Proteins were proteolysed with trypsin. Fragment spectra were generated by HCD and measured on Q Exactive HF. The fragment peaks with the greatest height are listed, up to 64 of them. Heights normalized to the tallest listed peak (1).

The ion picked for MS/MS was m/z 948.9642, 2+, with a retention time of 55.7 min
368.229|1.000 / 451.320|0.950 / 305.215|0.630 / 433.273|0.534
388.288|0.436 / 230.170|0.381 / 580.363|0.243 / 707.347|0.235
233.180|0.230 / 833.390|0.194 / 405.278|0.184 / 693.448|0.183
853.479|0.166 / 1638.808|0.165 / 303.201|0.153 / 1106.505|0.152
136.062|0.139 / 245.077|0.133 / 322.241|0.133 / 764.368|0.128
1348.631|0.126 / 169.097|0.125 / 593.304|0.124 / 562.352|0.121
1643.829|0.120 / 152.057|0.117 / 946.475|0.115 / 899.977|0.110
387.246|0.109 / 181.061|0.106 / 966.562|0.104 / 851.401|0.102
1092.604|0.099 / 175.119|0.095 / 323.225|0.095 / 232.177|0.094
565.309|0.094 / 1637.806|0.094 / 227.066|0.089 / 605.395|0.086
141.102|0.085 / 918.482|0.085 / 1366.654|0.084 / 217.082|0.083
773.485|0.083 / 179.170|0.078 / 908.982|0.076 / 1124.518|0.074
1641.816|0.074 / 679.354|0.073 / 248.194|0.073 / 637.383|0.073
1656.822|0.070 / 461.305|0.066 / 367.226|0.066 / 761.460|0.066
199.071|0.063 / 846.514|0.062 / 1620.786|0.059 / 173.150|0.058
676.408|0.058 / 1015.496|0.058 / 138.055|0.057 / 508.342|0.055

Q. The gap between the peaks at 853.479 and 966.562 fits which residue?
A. Spacing 113.083 -> leucine or isoleucine (L/I), residue mass 113.084.

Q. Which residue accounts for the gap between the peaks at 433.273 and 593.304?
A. Measured gap 160.031 versus residue mass 160.031: a match to cysteine (C) with carbamidomethylation.

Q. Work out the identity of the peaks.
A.
451.32 y1
580.36 y2
693.45 y3
853.48 y4
966.56 y5
433.27 b1
593.30 b2
707.35 b3
764.37 b4
562.35 y2-18
1092.60 y7-98
833.39 b5-98
946.48 b6-98
1106.51 b7-98
1348.63 b9-98
405.28 a1
565.31 a2
679.35 a3
899.98 parent-98^2+
305.22 cleaved tag

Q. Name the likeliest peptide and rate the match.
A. [TMTpro]-QC[Carbamidomethyl]NGS[Phospho]LC[Carbamidomethyl]LEK[TMTpro]
ID confidence: 99%
Also possible: none in contention

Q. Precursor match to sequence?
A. With a calculated m/z of 948.9639, the error comes to +0.4 ppm.

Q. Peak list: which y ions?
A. y1, y2, y3, y4 and y5.